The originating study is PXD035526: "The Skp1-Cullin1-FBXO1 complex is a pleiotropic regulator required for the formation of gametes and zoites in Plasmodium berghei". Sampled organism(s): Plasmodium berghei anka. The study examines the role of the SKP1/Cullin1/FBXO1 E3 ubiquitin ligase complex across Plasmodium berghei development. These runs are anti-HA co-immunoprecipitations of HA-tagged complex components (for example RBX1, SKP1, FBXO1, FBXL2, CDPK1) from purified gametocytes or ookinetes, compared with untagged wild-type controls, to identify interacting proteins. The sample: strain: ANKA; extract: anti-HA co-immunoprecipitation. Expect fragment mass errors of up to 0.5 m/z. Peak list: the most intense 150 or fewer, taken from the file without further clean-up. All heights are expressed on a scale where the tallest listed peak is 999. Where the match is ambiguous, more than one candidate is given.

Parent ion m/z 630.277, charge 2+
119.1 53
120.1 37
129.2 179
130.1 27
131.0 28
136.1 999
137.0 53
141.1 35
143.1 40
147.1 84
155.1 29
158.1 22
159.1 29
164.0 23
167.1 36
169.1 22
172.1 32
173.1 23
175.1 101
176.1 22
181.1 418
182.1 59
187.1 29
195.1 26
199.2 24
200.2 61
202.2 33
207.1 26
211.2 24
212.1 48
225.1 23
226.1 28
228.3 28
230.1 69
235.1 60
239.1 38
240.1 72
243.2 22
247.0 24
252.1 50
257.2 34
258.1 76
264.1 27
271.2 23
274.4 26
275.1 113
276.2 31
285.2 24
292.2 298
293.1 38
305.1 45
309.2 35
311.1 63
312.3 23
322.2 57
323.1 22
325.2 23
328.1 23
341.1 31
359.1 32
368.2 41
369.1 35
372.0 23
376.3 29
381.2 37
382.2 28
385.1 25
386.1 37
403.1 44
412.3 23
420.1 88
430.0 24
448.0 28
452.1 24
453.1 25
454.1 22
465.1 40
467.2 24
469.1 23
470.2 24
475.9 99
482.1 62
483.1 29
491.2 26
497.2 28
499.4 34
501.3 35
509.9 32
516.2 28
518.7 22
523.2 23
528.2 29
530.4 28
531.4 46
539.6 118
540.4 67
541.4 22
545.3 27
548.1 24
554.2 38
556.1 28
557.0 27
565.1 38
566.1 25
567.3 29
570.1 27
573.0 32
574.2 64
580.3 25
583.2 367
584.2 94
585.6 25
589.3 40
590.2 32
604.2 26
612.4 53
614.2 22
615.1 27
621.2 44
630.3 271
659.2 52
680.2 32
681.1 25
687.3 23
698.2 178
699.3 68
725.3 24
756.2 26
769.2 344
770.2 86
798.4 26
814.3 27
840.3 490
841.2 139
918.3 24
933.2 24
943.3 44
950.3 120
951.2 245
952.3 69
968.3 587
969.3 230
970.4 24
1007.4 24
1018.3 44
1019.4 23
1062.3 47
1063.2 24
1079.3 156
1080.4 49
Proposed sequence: YQQAADTC(cam)FR, probability 99%
Mods: carbamidomethylation on C8
Calculated mass: 1258.5401 Da
Matched intensity: 41%
Precursor neutral mass: 1258.539 Da
Order not fixed by the main ion series: Y1-Q2
Peak labels: y_1 = 175.1 | a_2 = 264.1 | b_2-NH3 = 275.1 | b_2 = 292.2 | y_2 = 322.2 | b_3-NH3 = 403.1 | b_3 = 420.1 | y_8-H2O++ = 475.9 | y_3 = 482.1 | b_4 = 491.2 | y_4 = 583.2 | y_4 M+1 = 584.2 | b_6-H2O = 659.2 | y_5 = 698.2 | y_5 M+1 = 699.3 | y_6 = 769.2 | y_6 M+1 = 770.2 | y_7 = 840.3 | y_7 M+1 = 841.2 | y_8-H2O = 950.3 | y_8-NH3 = 951.2 | y_8-NH3 M+1 = 952.3 | y_8 = 968.3 | y_8 M+1 = 969.3 | y_9-NH3 = 1079.3 | y_9-NH3 M+1 = 1080.4